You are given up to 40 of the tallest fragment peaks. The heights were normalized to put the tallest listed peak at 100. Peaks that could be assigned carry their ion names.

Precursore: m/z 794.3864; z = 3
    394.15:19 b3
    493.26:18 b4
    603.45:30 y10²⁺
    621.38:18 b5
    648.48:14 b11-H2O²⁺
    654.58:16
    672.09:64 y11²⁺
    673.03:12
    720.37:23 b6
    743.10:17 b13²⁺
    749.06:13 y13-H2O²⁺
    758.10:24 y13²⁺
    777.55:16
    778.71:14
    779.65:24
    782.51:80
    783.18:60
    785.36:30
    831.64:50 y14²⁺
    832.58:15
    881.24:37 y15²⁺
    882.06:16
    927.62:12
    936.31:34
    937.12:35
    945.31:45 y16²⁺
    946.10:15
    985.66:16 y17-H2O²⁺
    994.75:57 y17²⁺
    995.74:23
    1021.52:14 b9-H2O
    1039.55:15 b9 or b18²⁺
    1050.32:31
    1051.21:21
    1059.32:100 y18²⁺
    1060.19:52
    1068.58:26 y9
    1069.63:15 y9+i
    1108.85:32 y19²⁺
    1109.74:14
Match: [+27.9949]-HVEVQVFGDHHGNAVYLFER [90%]
Modified residues: formylation on the N-terminus
Elemental formula: C108H153N31O31
Precursor mass error: +1.0 ppm
Share of listed intensity explained: 55%
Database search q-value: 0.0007
From protein: Methylcrotonoyl-CoA carboxylase subunit alpha, mitochondrial (MCCC1, Q96RQ3)
Neutral mass: 2380.137 Da

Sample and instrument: Sample organism: Homo sapiens. Sample details: strain: JVM-3; material: cells; treatment: Siglec-7-Fc bait; extract: streptavidin pull-down of proximity-biotinylated proteins. Proteins were cut into peptides with trypsin. MS2 spectra: CID, acquired on LTQ Orbitrap Elite. Low-resolution MS/MS; allow 0.5 m/z on fragment masses.